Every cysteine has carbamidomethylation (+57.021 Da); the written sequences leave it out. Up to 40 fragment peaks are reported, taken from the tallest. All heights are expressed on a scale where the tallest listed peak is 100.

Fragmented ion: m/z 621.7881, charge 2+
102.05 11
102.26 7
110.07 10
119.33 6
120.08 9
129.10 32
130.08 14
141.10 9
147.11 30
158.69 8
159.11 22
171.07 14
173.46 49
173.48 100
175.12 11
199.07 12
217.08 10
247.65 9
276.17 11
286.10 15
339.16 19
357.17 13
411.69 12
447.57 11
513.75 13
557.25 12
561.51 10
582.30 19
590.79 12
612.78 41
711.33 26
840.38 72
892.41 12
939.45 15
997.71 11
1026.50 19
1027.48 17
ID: ESSVEECFKK
Assignment confidence: 0.99
Molecular formula: C52H83N13O20S | Theoretical neutral mass: 1241.5598 Da | Explained intensity: 52% | Cleavages seen: 7 of 9 | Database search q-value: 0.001 | Measured neutral mass: 1241.562 Da
Ion assignments:
a(1): 102.05
immonium F: 120.08
y(1)-H2O: 129.10
y(1)-NH3: 130.08
y(1): 147.11
b(2)-H2O: 199.07
b(2): 217.08
internal FK: 276.17
b(3)-H2O: 286.10
y(6)-H2O++: 411.69
y(8)++: 513.75
y(9)++: 557.25
y(4): 582.30
parent-H2O++: 612.78
y(5): 711.33
y(6): 840.38
y(7): 939.45
y(8): 1026.50

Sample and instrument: Species: Labeo rohita. Sample conditions: material: intestine tissue; treatment: vehicle (PBS injection); time: 48 hours post infection. Cleavage enzyme: trypsin. Instrument: Orbitrap Fusion, HCD.